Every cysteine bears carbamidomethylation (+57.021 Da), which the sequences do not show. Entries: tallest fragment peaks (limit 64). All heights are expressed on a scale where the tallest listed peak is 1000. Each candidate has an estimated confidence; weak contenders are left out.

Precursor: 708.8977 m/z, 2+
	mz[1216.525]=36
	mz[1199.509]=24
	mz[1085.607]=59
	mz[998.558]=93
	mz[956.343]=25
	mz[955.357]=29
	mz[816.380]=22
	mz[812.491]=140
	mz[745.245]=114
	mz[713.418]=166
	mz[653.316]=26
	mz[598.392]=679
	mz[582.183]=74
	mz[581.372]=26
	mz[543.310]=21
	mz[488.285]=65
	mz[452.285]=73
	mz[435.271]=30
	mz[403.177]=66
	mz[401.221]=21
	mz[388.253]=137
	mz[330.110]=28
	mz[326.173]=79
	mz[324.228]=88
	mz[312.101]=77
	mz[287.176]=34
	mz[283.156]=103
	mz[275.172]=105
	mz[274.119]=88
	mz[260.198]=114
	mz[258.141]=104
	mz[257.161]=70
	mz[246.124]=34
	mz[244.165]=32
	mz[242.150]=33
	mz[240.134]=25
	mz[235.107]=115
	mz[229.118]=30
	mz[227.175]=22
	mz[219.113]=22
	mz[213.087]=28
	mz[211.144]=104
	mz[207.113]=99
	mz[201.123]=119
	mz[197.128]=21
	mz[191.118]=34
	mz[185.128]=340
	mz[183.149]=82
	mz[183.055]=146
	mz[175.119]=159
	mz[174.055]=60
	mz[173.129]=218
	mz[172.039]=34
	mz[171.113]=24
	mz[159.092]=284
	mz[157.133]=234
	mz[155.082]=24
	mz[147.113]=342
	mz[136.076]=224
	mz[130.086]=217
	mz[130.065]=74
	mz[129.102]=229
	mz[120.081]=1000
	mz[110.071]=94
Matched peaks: 147.113 y(1) +K | 275.172 y(2) +Q | 388.253 y(3) +L | 598.392 y(5) +PL | 713.418 y(6) +D | 812.491 y(7) +V | 998.558 y(8) +W | 1085.607 y(9) +S | 543.310 y(9)++ | 185.128 b(2) +LA | 129.102 y(1)-H2O | 130.086 y(1)-NH3 | 257.161 y(2)-H2O | 258.141 y(2)-NH3 | 581.372 y(5)-NH3 | 401.221 b(4)-H2O | 157.133 a(2) | 183.149 internal PL-CO | 191.118 internal AF-CO | 207.113 internal FS-CO | 211.144 internal PL | 213.087 internal DP | 219.113 internal AF | 227.175 internal LL | 235.107 internal FS | 242.150 internal LQ | 246.124 internal SW-CO | 274.119 internal SW | 324.228 internal PLL | 326.173 internal DPL | 452.285 internal PLLQ | 120.081 immonium F | 159.092 immonium W
Assignment: LAFSWVDPLLQK [0.99]
Elemental formula: C69H105N15O17 | Calculated monoisotopic mass: 1415.7813 Da | Matched intensity: 71% | Bond coverage: 9 of 11 | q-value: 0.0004

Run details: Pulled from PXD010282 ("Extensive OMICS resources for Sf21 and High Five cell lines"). Organisms in this study: Spodoptera frugiperda and Trichoplusia ni. Sample conditions: strain: Sf21; material: cells; extract: tryptic peptides, high pH reversed-phase prefractionated; method: MaxQuant Andromeda peak list, HCD FTMS. Proteolysis was carried out with trypsin. Processing: isotope clusters collapsed and converted to charge 1; other peaks left as measured.